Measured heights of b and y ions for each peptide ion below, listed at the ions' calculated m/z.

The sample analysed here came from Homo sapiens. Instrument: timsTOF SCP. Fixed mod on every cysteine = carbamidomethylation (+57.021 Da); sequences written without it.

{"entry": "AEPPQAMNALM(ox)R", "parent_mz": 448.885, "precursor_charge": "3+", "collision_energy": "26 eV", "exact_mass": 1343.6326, "peaks": [[523.251,61,"b5"],[524.257,53,"y9²⁺"],[572.784,100,"y10²⁺"],[594.288,34,"b6"],[620.318,57,"y5"],[839.372,34,"b8"]]}

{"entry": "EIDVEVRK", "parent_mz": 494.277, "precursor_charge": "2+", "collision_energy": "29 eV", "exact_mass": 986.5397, "peaks": [[303.214,20,"y2"],[358.161,24,"b3"],[402.282,85,"y3"],[457.229,26,"b4"],[531.325,81,"y4"],[630.393,37,"y5"],[745.420,100,"y6"],[841.441,33,"b7"],[858.504,22,"y7"]]}

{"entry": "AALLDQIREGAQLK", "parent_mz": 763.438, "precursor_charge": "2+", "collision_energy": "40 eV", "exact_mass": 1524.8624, "peaks": [[256.166,100,"b3"],[369.250,93,"b4"],[388.255,48,"y3"],[484.277,72,"b5"],[516.314,45,"y5"],[612.335,52,"b6"],[801.458,16,"y7"],[881.520,8,"b8"],[1010.563,77,"b9"],[1042.600,52,"y9"],[1138.621,28,"b11"],[1157.627,26,"y10"],[1266.680,52,"b12"],[1270.711,33,"y11"],[1379.764,38,"b13"]]}

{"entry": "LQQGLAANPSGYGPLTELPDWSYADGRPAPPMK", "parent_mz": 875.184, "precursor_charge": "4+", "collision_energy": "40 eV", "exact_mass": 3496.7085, "peaks": [[427.230,82,"b4"],[472.259,61,"y4"],[611.351,56,"b6"],[796.431,30,"b8"],[796.450,39,"y7"],[900.941,100,"y16²⁺"],[1015.986,48,"y18²⁺"],[1037.537,64,"b11"]]}

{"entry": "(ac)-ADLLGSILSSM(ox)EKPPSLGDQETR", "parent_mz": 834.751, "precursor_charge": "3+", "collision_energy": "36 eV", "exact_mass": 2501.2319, "peaks": [[342.166,100,"b3"],[455.250,36,"b4"],[512.271,19,"b5"],[533.268,39,"y4"],[712.388,24,"b7"],[839.391,31,"y15²⁺"],[895.933,45,"y16²⁺"],[912.504,62,"b9"],[1024.502,27,"y19²⁺"],[1081.044,22,"y20²⁺"]]}

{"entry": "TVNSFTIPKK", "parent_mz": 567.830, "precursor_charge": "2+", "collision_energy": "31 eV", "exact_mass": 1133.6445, "peaks": [[275.208,18,"y2"],[315.166,31,"b3"],[372.261,65,"y3"],[402.198,29,"b4"],[485.345,29,"y4"],[549.267,18,"b5"],[586.392,14,"y5"],[650.314,18,"b6"],[733.461,30,"y6"],[763.398,14,"b7"],[820.493,32,"y7"],[934.536,100,"y8"],[1033.604,18,"y9"]]}

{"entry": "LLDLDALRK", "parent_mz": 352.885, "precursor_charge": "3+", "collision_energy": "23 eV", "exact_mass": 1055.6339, "peaks": [[415.740,74,"y7²⁺"],[416.298,100,"y3"],[472.282,76,"y8²⁺"],[487.335,43,"y4"],[602.362,47,"y5"],[715.446,33,"y6"],[830.473,41,"y7"]]}

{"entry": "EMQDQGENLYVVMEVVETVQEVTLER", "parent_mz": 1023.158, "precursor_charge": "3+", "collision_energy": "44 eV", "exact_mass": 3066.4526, "peaks": [[518.293,90,"y4"],[617.362,100,"y5"],[746.404,77,"y6"],[818.299,52,"b7"],[874.463,86,"y7"],[973.531,63,"y8"]]}